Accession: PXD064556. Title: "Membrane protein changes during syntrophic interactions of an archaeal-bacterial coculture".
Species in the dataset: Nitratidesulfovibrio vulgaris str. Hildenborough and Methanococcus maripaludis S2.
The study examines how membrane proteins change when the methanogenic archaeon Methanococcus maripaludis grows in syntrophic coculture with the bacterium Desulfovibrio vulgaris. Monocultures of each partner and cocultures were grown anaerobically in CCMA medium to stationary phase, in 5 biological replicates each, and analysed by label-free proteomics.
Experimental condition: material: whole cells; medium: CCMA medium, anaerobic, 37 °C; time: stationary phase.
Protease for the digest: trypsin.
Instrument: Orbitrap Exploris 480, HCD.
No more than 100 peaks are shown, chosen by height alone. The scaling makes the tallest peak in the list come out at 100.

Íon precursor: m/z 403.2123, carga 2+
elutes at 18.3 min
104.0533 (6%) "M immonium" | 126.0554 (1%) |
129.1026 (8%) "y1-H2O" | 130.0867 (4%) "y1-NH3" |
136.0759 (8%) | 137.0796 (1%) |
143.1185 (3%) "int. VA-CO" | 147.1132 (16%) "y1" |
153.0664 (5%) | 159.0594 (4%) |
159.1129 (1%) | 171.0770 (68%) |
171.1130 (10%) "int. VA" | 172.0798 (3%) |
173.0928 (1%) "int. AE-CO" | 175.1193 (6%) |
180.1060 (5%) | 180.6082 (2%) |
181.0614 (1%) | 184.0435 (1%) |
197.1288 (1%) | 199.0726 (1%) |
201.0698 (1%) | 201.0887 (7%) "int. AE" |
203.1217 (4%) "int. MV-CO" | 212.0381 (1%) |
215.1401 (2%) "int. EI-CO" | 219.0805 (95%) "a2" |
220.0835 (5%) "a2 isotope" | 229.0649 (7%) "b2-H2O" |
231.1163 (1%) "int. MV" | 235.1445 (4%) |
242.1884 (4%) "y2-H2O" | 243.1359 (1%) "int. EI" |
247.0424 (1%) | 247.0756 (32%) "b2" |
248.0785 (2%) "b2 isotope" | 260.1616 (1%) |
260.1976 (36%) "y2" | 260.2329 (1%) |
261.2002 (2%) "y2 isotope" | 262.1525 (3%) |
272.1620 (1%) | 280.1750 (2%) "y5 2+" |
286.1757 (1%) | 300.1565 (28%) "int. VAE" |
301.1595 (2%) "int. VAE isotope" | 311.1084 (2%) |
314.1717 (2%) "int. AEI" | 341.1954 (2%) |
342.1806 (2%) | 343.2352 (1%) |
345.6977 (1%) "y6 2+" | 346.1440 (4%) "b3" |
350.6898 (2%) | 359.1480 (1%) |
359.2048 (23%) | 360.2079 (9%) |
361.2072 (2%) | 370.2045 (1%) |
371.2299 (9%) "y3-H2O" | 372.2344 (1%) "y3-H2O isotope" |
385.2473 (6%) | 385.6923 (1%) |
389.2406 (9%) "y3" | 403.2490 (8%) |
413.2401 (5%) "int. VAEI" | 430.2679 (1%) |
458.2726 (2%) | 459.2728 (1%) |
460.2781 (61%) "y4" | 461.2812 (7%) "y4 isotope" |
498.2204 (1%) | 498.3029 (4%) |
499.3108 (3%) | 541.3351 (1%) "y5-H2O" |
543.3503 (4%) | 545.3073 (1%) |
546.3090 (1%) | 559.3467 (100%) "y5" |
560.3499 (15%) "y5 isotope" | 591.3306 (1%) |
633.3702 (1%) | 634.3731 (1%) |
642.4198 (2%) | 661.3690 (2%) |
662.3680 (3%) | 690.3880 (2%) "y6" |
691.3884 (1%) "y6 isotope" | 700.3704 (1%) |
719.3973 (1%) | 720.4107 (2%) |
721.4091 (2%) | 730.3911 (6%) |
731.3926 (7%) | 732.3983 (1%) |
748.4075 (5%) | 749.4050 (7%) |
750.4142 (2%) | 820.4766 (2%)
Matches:
* DMVAEIK, 0.99
Modifications: none
Elemental formula: C34H60N8O12S
Precursor mass error: +6.1 ppm
Explained intensity: 67%
Backbone bonds with an ion: 6 of 6
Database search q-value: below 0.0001
Order not shown by the fragments: none
Probably co-isolated: VRLEYSVPSR, charge 3, m/z 402.56; its peaks: y1 175.1193; y2 262.1525; y3 359.2048; y4 458.2726; b4 498.3029; y5 545.3073; b5 661.3690